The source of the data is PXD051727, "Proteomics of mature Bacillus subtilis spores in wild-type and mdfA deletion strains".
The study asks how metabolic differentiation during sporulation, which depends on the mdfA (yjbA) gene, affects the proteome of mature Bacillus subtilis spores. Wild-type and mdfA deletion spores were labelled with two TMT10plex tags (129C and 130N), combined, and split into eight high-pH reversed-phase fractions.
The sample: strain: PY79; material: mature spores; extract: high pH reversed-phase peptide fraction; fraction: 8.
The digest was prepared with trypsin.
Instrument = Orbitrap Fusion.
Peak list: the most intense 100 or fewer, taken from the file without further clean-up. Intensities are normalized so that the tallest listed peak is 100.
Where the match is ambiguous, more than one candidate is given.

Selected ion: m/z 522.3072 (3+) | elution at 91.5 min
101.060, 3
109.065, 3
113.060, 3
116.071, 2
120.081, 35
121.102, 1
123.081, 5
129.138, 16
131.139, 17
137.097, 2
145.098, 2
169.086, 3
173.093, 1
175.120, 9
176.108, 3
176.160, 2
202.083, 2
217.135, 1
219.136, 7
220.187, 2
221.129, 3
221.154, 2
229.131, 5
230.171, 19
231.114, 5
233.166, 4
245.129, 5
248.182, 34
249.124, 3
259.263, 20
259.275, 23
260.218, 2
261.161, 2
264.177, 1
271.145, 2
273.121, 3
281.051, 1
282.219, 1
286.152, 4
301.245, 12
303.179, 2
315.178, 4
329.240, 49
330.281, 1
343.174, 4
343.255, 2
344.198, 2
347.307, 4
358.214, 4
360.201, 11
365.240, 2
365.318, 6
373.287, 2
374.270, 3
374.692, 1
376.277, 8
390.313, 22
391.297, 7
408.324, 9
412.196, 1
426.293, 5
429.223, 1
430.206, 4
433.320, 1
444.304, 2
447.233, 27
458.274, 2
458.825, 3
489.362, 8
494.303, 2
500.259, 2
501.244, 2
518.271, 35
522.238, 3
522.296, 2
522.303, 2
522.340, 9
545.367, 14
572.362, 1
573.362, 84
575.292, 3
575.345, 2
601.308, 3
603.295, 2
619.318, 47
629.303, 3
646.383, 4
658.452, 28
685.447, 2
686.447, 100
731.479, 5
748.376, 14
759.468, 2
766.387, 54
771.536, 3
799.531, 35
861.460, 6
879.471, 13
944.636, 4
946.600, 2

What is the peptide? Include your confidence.
[+229.1629]-VPFIIFTASGGAR
Certainty: near certain

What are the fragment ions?
mz,ion
120.081,imm(F)
129.138,reporter ion
131.139,reporter ion
145.098,int. TA-CO
173.093,int. TA
175.120,y1
202.083,int. SGG
217.135,int. PF-CO
221.129,int. FT-CO
229.131,y2-NH3
230.171,whole tag
231.114,int. FT-H2O
233.166,int. FI-CO
245.129,int. PF
249.124,int. FT
261.161,int. FI
273.121,int. ASGG
286.152,y3-NH3
301.245,a1
303.179,y3
329.240,b1
343.174,y4-NH3
358.214,int. PFI
360.201,y4
374.692,y8-H2O++
426.293,b2
429.223,y5-H2O
430.206,y5-NH3
447.233,y5
500.259,y6-H2O
501.244,y6-NH3
518.271,y6
545.367,a3
573.362,b3
601.308,y7-H2O
619.318,y7
658.452,a4
686.447,b4
748.376,y8-H2O
766.387,y8
771.536,a5
799.531,b5
861.460,y9-H2O
879.471,y9
946.600,b6

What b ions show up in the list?
b1, b2, b3, b4, b5 and b6.